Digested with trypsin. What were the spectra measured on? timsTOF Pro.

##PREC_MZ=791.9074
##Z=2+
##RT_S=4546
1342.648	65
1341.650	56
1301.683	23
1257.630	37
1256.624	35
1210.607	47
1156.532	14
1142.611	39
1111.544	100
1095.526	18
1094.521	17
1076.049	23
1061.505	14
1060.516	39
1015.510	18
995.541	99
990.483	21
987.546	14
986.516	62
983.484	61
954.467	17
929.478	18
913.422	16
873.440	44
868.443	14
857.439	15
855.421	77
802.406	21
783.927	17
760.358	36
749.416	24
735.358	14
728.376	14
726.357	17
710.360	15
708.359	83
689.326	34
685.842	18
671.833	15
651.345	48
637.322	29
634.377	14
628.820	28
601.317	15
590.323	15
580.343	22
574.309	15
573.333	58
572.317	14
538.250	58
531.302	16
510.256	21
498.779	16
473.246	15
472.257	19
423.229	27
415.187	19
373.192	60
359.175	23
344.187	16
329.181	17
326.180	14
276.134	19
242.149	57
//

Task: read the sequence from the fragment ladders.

The neutral mass of the precursor (m/z 791.9074, 2+) is 1581.800 Da.

The y ladder begins at 19.018 (water plus a proton) and is read from the C-terminus:
y(n) 423.229: +404.211 = residues not identified by this step
y(n) 538.250: +115.021 = D
y(n) 637.322: +99.072 = V
y(n) 708.359: +71.037 = A
y(n) 855.421: +147.062 = F
y(n) 983.484: +128.063 = Q
y(n) 1111.544: +128.060 = Q
y(n) 1210.607: +99.063 = V
y(n) 1341.650: +131.043 = M
Between the last y ion and the whole peptide (MH+): 241.16 = possibly L/I + Q (order not shown)

Take a proton (1.007) as the start and read the b series from the N-terminus:
b2 242.149: +241.142 = possibly L/I + Q (order not shown)
b3 373.192: +131.043 = M
b4 472.257: +99.065 = V
b6 728.376: +256.119 = perhaps Q + Q

Together the steps give <241.142>MVQQFAVD<404.211>, with each open stretch written as its mass.

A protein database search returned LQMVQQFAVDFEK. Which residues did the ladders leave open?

241.142: LQ, 241.143 by calculation
404.211: FEK, 404.206 by calculation
Calculated mass 1581.786 Da; observed 1581.800 Da.

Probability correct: 0.99
Peak labels: b2 = 242.149, int QMV = 359.175, b3 = 373.192, y3 = 423.229, b4 = 472.257, y4 = 538.250, y5 = 637.322, y6 = 708.359, b6-H2O = 710.360, y12-H2O 2+ = 726.357, b6 = 728.376, y12 2+ = 735.358, y7 = 855.421, b7-H2O = 857.439, y8 = 983.484, y9-NH3 = 1094.521, y9-NH3 M+1 = 1095.526, y9 = 1111.544, y10 = 1210.607, y11 = 1341.650, y11 M+1 = 1342.648